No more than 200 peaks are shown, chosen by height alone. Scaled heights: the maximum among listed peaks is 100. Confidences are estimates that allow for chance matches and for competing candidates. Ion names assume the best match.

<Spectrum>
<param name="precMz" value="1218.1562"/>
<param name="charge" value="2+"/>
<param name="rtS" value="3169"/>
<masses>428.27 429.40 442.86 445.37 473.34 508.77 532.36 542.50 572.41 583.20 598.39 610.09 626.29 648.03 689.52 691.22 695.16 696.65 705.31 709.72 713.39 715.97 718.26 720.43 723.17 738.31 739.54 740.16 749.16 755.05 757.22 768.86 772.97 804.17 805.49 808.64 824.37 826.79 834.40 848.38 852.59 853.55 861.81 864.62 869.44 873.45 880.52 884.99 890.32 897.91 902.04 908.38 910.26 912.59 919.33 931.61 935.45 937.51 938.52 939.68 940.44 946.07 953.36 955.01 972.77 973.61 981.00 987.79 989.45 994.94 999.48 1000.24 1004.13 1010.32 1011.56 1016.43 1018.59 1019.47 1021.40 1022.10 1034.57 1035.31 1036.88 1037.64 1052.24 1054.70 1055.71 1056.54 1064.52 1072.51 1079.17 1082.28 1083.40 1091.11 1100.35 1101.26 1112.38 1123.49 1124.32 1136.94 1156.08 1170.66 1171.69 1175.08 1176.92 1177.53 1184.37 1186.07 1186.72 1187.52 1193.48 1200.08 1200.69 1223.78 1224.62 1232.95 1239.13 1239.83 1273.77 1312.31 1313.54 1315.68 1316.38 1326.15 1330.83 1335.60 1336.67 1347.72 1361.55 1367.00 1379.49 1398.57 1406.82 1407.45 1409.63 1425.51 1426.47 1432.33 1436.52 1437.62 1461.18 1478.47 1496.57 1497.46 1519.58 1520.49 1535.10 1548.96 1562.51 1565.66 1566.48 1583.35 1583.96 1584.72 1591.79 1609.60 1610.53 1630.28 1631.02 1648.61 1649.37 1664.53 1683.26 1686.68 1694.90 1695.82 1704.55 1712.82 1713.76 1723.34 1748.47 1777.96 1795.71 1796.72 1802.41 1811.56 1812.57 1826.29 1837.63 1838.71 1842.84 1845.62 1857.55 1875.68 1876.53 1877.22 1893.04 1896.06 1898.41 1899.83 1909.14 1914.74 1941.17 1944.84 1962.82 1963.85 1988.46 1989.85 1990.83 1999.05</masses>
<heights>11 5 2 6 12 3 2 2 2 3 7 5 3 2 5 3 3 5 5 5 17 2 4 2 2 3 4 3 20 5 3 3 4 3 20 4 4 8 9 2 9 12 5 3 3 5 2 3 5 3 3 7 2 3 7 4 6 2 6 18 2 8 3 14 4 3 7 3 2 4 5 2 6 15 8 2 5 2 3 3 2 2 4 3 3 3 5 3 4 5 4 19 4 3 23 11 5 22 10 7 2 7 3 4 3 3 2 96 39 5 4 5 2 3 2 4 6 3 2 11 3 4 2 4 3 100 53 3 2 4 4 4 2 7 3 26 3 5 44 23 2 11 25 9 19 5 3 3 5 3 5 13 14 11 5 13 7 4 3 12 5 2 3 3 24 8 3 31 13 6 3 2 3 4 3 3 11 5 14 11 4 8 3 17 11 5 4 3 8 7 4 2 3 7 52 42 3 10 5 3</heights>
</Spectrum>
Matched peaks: 428.27 -> y4, 713.39 -> y7, 939.68 -> y9, 1010.32 -> y10, 1123.49 -> y11, 1335.60 -> y13, 1436.52 -> y14, 1583.96 -> y15, 1712.82 -> y16, 1875.68 -> y17, 1962.82 -> y18, 473.34 -> b4, 723.17 -> b6, 1100.35 -> b9, 1312.31 -> b11, 1425.51 -> b12, 1496.57 -> b13, 1609.60 -> b14, 1837.63 -> b16, 1565.66 -> y15-H2O, 1944.84 -> y18-H2O, 834.40 -> b7-H2O, 1082.28 -> b9-H2O, 1407.45 -> b12-H2O, 1478.47 -> b13-H2O, 1989.85 -> b18-H2O, 1083.40 -> b9-H2O iso1, 1101.26 -> b9 iso1, 1124.32 -> y11 iso1, 1336.67 -> y13 iso1, 1426.47 -> b12 iso1, 1437.62 -> y14 iso1, 1497.46 -> b13 iso1, 1610.53 -> b14 iso1, 1713.76 -> y16 iso1, 1838.71 -> b16 iso1, 1876.53 -> y17 iso1, 1963.85 -> y18 iso1, 1990.83 -> b18-H2O iso1
Likeliest peptide: YPLVSYEM[Oxidation]TPDIALLDAVIPAK
Chance of being right: 0.90
Mods: oxidation on M8
Monoisotopic mass: 2434.2706 Da
Mass error: +11.2 ppm
Backbone bonds with an ion: 13 of 21
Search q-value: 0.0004
Observed mass: 2434.298 Da
Order not fixed by the main ion series: Y1-V4, P10-D11, A17-V18, I19-K22

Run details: Species in the dataset: Acetobacterium wieringae and Anaerotignum neopropionicum DSM 3847. Cell pellets lysed in SDS buffer with sonication; 60 µg protein run shortly on SDS-PAGE, lane cut into four slices, reduced, alkylated, in-gel trypsin digested, C18 cleanup; nanoLC C18 reversed phase, LTQ-Orbitrap XL positive mode, data-dependent CID MS/MS, label-free quantitation. Sample conditions: strain: Acetobacterium wieringae strain JM + Anaerotignum neopropionicum DSM 3847; material: cell pellet; treatment: carbon monoxide with 20 mM acetate; medium: basal medium with 1 mM formate, 0.1 g/L yeast extract, 20 mM acetate, CO/N2/CO2 (50:30:20) headspace; time: day 15; extract: SDS lysate, in-gel trypsin digest; fraction: gel slice 1. The peptides result from digestion with trypsin. Precursor fragmentation: CID. Fragment m/z values are accurate only to about 0.5.